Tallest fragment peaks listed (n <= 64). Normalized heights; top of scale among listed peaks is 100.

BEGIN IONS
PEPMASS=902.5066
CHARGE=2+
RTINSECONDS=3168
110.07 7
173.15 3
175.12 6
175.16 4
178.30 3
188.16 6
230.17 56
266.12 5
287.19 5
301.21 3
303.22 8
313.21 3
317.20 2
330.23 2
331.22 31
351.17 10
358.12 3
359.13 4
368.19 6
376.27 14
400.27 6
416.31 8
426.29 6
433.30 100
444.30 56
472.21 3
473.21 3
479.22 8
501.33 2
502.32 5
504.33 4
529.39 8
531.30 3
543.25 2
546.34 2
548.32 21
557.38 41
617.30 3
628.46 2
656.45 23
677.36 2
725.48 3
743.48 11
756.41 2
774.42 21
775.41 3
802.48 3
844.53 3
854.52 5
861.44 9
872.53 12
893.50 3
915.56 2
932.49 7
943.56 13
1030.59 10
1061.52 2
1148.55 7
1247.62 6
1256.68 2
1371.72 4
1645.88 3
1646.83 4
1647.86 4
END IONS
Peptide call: [TMT6plex]-TLIVSEASPEN[Deamidated]GK[TMT6plex] (confidence 99%)
Modifications: a TMT 6/10/11-plex tag on the N-terminus, deamidation on N11 and a TMT 6/10/11-plex tag on K13; Precursor error: -2.5 ppm; Explained intensity: 80%; Backbone bonds with an ion: 12 of 12; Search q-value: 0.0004; Residues the ladder does not order: none
Annotation: 376.27 = y1, 433.30 = y2, 548.32 = y3, 677.36 = y4, 774.42 = y5, 861.44 = y6, 932.49 = y7, 1061.52 = y8, 1148.55 = y9, 1247.62 = y10, 331.22 = b1, 444.30 = b2, 557.38 = b3, 656.45 = b4, 743.48 = b5, 872.53 = b6, 943.56 = b7, 1030.59 = b8, 1256.68 = b10, 1371.72 = b11, 531.30 = y3-NH3, 756.41 = y5-H2O, 426.29 = b2-H2O, 725.48 = b5-H2O, 854.52 = b6-H2O, 303.22 = a1, 416.31 = a2, 529.39 = a3, 628.46 = a4, 844.53 = a6, 915.56 = a7, 893.50 = prec-H2O^2, 230.17 = tag ion

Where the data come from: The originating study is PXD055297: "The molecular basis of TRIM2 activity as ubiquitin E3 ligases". The study covers Homo sapiens and Mus musculus. Conditions of this sample: method: TMT isobaric labelling, high pH reversed-phase fractionation, nanoLC-MS/MS DDA; fraction: fraction 11. The enzyme used for digestion was trypsin. These are HCD spectra.